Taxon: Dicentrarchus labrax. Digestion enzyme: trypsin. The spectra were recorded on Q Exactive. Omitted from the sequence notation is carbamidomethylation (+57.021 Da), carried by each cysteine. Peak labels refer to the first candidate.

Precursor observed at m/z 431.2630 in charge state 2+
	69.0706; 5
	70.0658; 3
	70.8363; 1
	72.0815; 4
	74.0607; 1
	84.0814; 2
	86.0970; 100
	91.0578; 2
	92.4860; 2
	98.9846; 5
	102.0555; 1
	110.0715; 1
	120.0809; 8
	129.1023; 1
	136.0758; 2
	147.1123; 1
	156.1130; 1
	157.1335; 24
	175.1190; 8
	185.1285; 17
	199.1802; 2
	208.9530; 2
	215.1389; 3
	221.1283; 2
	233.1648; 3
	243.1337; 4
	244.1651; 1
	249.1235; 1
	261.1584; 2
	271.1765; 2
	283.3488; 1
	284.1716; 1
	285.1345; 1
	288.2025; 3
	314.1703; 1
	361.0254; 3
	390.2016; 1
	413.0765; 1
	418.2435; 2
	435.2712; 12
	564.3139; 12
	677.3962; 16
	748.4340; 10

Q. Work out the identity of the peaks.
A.
- 86.0970: immonium L/I
- 102.0555: immonium E
- 120.0809: immonium F
- 157.1335: a2+
- 175.1190: y1+
- 185.1285: b2+
- 215.1389: int. LE-CO
- 233.1648: int. FL-CO
- 243.1337: int. LE
- 261.1584: int. FL
- 271.1765: y2-NH3+
- 288.2025: y2+
- 314.1703: int. ALE
- 390.2016: int. LEF
- 418.2435: y3-NH3+
- 435.2712: y3+
- 564.3139: y4+
- 677.3962: y5+
- 748.4340: y6+

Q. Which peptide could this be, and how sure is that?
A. IALEFLR (95%)

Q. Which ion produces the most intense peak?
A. m/z 86.0970 is assigned as immonium L/I, that is, the immonium ion of leucine or isoleucine.

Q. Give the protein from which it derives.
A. COMM domain-containing protein (A0A8P4GLW4), residues 25 to 31.